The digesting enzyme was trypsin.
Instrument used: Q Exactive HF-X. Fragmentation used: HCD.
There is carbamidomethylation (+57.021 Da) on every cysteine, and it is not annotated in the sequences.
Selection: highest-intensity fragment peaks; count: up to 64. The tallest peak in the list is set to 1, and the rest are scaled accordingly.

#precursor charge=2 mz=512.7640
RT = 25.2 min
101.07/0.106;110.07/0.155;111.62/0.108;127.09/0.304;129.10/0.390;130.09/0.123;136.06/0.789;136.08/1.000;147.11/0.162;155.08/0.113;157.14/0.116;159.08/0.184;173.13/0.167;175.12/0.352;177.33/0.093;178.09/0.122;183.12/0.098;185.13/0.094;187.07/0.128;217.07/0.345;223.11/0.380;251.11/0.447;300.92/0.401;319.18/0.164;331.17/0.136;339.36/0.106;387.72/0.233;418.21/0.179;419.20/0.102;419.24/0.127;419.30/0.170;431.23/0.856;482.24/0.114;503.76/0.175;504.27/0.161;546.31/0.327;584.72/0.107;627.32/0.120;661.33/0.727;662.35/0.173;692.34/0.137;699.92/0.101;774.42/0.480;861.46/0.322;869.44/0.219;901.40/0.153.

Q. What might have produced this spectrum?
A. YSLDKNER
Confidence: 99%
Could also be: nothing close

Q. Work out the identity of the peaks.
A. imm(Y) 136.08 | y1 175.12 | a2 223.11 | b2 251.11 | y5(2+) 331.17 | y6(2+) 387.72 | y3 418.21 | y7(2+) 431.23 | prec-H2O(2+) 503.76 | y4 546.31 | y5 661.33 | y6 774.42 | y7 861.46

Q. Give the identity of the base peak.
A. It is imm(Y) at m/z 136.08: the immonium ion of tyrosine.

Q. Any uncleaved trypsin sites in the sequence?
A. It contains 1, located after K5.

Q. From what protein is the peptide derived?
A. Magnesium transporter CorA (CNY62_05600, A0A1D2L4P8, Brochothrix thermosphacta), residues 41 to 48 (other genes whose proteins hold it: 1).